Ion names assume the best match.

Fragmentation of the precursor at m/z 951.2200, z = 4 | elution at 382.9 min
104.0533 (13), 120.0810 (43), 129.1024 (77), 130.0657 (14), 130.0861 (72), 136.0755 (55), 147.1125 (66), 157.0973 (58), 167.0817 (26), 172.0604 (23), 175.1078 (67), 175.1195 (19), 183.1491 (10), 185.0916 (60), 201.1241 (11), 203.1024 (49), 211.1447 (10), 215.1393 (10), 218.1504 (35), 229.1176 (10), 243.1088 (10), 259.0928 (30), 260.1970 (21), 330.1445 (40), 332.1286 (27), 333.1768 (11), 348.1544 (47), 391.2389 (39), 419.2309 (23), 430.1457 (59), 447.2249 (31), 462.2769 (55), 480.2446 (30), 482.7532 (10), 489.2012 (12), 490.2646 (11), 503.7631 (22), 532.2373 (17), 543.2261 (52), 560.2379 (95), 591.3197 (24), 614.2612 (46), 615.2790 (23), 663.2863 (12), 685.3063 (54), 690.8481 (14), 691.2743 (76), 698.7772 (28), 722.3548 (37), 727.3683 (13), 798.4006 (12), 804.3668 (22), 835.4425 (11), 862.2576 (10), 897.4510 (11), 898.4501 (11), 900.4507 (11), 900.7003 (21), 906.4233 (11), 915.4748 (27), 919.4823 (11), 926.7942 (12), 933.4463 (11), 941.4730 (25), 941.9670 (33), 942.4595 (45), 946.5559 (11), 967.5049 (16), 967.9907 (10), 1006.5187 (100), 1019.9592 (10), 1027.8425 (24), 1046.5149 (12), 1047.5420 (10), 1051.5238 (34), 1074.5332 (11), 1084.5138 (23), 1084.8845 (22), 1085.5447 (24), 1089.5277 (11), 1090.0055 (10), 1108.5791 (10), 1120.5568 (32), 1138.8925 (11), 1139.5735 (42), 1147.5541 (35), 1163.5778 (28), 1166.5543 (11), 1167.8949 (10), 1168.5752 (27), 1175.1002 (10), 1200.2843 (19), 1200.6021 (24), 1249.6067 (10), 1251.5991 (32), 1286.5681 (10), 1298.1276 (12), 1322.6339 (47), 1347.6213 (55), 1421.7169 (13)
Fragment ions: 147.1125 -> y(1) | 218.1504 -> y(2) | 333.1768 -> y(3) | 480.2446 -> y(4) | 1006.5187 -> y(9) | 503.7631 -> y(9)++ | 1120.5568 -> y(10) | 1251.5991 -> y(11) | 1322.6339 -> y(12) | 1421.7169 -> y(13) | 967.9907 -> y(18)++ | 1084.8845 -> y(30)+++ | 1200.6021 -> y(33)+++ | 900.7003 -> y(33)++++ | 203.1024 -> b(2) | 129.1024 -> y(1)-H2O | 130.0861 -> y(1)-NH3 | 201.1241 -> y(2)-NH3 | 185.0916 -> b(2)-H2O | 532.2373 -> b(5)-H2O | 1166.5543 -> b(11)-H2O | 175.1078 -> a(2) | 330.1445 -> internal-PSY-H2O | 348.1544 -> internal-PSY | 419.2309 -> internal-VAFT | 447.2249 -> internal-PSYV | 104.0533 -> imm. M | 120.0810 -> imm. F | 136.0755 -> imm. Y
Peptide: TTPSYVAFTDTERLIGDAAKN[Deamidated]QVAMNPTNTIFDAK
Confidence: 0.55
Next best: TTPSYVAFTDTERLIGDAAKNQ[Deamidated]VAMNPTNTIFDAK 0.30
Source protein: Heat shock-related 70 kDa protein 2 (HSPA2, P54652)
Location: 38-72
Precursor neutral mass: 3800.851 Da

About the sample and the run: Material from Homo sapiens was analysed. Sample conditions: material: ejaculated spermatozoa. Proteins were digested with trypsin. The fragments were produced by HCD.